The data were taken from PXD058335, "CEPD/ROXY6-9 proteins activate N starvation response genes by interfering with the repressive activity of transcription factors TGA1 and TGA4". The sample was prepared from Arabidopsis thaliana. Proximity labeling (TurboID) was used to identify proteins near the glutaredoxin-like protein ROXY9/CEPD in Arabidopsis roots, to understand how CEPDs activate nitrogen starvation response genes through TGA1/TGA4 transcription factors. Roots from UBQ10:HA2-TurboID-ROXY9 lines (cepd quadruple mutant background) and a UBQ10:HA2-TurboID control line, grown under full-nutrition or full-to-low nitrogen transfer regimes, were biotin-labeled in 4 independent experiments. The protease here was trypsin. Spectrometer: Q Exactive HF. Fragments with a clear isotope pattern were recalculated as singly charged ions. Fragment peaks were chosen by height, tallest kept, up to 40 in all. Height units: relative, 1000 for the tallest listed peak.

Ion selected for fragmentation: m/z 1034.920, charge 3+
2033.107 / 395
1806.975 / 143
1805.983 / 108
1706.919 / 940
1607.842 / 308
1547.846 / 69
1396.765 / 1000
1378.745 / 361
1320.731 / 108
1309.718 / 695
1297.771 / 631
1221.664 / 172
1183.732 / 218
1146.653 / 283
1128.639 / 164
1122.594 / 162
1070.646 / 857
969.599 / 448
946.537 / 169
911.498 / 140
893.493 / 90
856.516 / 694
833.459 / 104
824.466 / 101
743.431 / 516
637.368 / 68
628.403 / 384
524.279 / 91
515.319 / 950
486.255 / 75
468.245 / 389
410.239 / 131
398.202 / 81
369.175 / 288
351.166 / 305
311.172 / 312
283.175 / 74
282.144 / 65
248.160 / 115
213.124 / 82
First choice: AIS[Formyl]SVPIHLSIYSPNVVNLTLIDLPGLTK
Probability: 45%
Runners-up: AISS[Formyl]VPIHLSIYSPNVVNLTLIDLPGLTK 5%; [Formyl]-AISSVPIHLSIYSPNVVNLTLIDLPGLTK 5%
Positional isomers that this scan does not fully resolve.
Fragment annotation for the first candidate: y2 at 248.16; b3-H2O at 282.14; internal PNV at 311.17; b4-H2O at 369.18; internal SPNV at 398.20; internal PNVV at 410.24; b5-H2O at 468.25; b5 at 486.26; y5 at 515.32; internal PNVVN at 524.28; y6 at 628.40; internal PNVVNL at 637.37; y7 at 743.43; b8 at 833.46; y8 at 856.52; b9 at 946.54; y9 at 969.60; y10 at 1070.65; b11-H2O at 1128.64; b11 at 1146.65; y11 at 1183.73; y12 at 1297.77; b12 at 1309.72; b13-H2O at 1378.75; b15 at 1607.84; b16 at 1706.92; b17 at 1805.98; b17 isotope at 1806.98; b19 at 2033.11